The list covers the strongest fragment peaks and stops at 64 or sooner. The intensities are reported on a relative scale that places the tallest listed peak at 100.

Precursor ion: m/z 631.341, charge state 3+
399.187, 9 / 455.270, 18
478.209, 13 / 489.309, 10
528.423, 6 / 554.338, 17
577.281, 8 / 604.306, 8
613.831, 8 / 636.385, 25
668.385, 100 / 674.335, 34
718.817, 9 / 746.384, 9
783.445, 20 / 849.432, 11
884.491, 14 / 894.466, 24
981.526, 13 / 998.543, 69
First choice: RQAVVNPENTFFSVKR
Confidence in the match: 99%
Other possibilities: n/a
PTMs: none
Theoretical neutral mass: 1891.0064 Da
Matched intensity: 75%
Observed mass: 1891.001 Da
Stretches of unproven order: R1-V4, P7-E8, S13-R16
Fragment matches: 455.270 = b4+; 489.309 = y4+; 554.338 = b5+; 604.306 = y10-NH3++; 636.385 = y5+; 668.385 = b6+; 783.445 = y6+; 884.491 = y7+; 894.466 = b8+; 981.526 = y8-NH3+; 998.543 = y8+

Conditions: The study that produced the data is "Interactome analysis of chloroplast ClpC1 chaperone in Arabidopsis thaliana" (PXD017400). The analysed material came from Arabidopsis thaliana. Experimental condition: material: rosette leaf, StrepTactin affinity eluate. Protease for the digest: trypsin. The measurements were made on Q Exactive.